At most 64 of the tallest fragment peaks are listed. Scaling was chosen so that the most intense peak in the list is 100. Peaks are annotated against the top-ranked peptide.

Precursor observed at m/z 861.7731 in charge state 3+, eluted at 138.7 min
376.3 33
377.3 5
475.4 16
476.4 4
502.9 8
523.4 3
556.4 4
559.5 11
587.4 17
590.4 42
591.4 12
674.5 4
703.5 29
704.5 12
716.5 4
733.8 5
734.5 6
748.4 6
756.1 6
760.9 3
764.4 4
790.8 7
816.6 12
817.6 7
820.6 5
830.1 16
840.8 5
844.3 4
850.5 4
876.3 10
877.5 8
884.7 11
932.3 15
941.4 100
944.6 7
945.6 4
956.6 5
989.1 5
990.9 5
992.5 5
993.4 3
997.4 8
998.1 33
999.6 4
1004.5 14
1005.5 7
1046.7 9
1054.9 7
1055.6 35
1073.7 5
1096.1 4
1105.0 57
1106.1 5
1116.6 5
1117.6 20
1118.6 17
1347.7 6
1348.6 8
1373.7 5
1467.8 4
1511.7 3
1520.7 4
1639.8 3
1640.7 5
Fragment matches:
| m/z | ion |
|---|---|
| 376.3 | y1 +K(+229.16) |
| 475.4 | y2 +V |
| 590.4 | y3 +D |
| 703.5 | y4 +L |
| 816.6 | y5 +L |
| 944.6 | y6 +Q |
| 1073.7 | y7 +E |
| 748.4 | b4 |
| 876.3 | b5 +Q |
| 1004.5 | b6 +Q |
| 1117.6 | b7 +L |
| 559.5 | b7++ |
| 1347.7 | b9 +N(+0.98)D |
| 674.5 | b9++ |
| 756.1 | b10++ +Y |
| 1639.8 | b11 +E |
| 820.6 | b11++ |
| 884.7 | b12++ +Q |
| 941.4 | b13++ +L |
| 1054.9 | b15++ +LD |
| 1105.0 | b16++ +V |
| 932.3 | b13-H2O++ or b13-NH3++ |
| 377.3 | y1 M+1 |
| 476.4 | y2 M+1 |
| 591.4 | y3 M+1 |
| 704.5 | y4 M+1 |
| 817.6 | y5 M+1 |
| 945.6 | y6 M+1 |
| 1005.5 | b6 M+1 |
| 1118.6 | b7 M+1 |
Peptide candidates:
1. (+229.16)-DQM(+15.99)QQQLN(+0.98)DYEQLLDVK(+229.16): 0.90
From protein: Lamin-B1 (LMNB1, P20700)
Protein positions: 351-367
Protein's organism: Homo sapiens
Precursor neutral mass: 2582.297 Da

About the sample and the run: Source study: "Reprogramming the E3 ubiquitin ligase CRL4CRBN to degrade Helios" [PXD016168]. Organism(s): Homo sapiens. The sample: run type: fraction series; strain: Jurkat; material: cells; health: T-cell acute lymphoblastic leukemia cell line; time: 4 hours; tmt channels: vehicle (DMSO) x3, ALV1 1 µM, ALV2 1 µM; fraction: 9. The enzyme used for digestion was trypsin. The spectra come from Orbitrap Fusion Lumos, and fragmentation was by CID. Fragment tolerance: 0.5 m/z.